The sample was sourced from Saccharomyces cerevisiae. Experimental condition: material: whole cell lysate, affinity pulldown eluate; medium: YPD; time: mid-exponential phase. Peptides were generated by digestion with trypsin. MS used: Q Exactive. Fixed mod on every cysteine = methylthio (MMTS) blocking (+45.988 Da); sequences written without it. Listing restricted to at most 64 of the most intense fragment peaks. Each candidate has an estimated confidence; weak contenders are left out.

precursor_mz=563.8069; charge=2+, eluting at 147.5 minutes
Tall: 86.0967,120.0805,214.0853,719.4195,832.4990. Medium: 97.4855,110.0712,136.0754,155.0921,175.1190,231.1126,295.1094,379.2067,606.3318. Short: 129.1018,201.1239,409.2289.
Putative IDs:
1. FM(+15.99)LLNIGFR - 99%
PTMs: oxidation on M2
Error: -1.1 ppm
Matched intensity: 69%
Backbone bonds with an ion: 5 of 8
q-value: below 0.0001
Taxon: Saccharomyces cerevisiae
Neutral mass: 1125.599 Da
Residues whose order the peaks leave open: F1-M2, N5-I6, G7-F8
Explained peaks: 86.0967 -> imm(L/I), 120.0805 -> imm(F), 175.1190 -> y_1, 231.1126 -> b_2-64, 295.1094 -> b_2, 379.2067 -> y_3, 606.3318 -> y_5, 719.4195 -> y_6, 832.4990 -> y_7